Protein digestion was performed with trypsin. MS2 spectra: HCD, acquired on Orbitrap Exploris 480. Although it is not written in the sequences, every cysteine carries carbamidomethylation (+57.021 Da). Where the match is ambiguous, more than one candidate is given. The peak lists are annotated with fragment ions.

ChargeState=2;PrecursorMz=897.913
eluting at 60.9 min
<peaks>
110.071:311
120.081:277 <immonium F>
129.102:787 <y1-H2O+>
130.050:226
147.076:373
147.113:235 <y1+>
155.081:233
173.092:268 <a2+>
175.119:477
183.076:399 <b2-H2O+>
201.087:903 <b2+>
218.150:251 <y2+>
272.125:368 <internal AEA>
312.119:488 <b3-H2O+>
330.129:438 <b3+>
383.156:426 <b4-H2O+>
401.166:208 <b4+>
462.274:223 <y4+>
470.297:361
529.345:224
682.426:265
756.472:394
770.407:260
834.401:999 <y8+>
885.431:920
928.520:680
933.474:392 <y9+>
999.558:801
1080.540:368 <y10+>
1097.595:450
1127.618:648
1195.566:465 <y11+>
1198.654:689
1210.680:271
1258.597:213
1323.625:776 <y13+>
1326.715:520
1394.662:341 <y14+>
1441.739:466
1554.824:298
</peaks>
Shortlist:
  EAEAAGADFVGAEDMIAK (99%)
Modified residues: none; Molecular formula: C76H119N19O29S; Cleavages seen: 11 of 17; Observed mass: 1793.811 Da; Order taken from the database: E1-A2, G6-A7, G11-D14, M15-I16
Likely interfering peptide: KLLDQAQAGDNIGALLR/2 at m/z 898.50, with 175.12 y1+ | 470.30 b4+ | 529.35 y5+ | 756.47 y7+ | 928.52 y9+ | 999.56 y10+ | 1127.62 y11+ | 1198.65 y12+ | 1326.72 y13+ | 1441.74 y14+ | 1554.82 y15+